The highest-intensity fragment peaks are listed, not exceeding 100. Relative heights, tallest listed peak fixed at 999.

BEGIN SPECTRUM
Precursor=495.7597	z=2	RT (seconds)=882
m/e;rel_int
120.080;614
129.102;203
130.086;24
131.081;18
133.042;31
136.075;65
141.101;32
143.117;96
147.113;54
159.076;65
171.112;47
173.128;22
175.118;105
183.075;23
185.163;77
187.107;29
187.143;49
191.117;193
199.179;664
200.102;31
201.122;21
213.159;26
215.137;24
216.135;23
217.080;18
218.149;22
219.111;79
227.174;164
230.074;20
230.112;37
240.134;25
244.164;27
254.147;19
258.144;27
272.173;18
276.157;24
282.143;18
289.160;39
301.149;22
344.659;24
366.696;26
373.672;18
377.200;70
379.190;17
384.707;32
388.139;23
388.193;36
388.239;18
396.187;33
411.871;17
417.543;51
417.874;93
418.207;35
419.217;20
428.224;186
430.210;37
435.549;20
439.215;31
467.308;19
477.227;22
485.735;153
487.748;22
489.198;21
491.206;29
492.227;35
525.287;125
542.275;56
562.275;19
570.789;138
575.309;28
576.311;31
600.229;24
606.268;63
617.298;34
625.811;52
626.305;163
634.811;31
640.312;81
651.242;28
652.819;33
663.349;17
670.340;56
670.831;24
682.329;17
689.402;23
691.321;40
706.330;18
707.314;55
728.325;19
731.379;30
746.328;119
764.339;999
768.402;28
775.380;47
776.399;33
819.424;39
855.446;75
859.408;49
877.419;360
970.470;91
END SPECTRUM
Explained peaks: {"y1+": 147.113, "y2+": 276.157, "y3+": 377.200, "y4+": 492.227, "y5+": 606.268, "y6+": 707.314, "y7+": 764.339, "y8+": 877.419, "y8++": 439.215, "b2+": 227.174, "y1-H2O+": 129.102, "y1-NH3+": 130.086, "y2-H2O+": 258.144, "y7-H2O+": 746.328, "y7-H2O++": 373.672, "y8-H2O+": 859.408, "y8-H2O++": 430.210, "a2+": 199.179}
Call: ILGTNDTEK
Probability: 0.99
Modified residues: none | Precursor error: +1.9 ppm | Intensity explained: 41% | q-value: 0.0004 | Source protein: THO complex subunit 5 (thoc-5, C2BR94) | Protein positions: 289-297 | Species: Caenorhabditis elegans

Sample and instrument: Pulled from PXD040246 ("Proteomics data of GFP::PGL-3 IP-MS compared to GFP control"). The sample originates from Caenorhabditis elegans. Experimental condition: material: embryos; treatment: heat stress (26 °C); extract: GFP-Trap immunoprecipitation. Enzyme: trypsin. Recorded with HCD fragmentation (instrument: Orbitrap Exploris 480).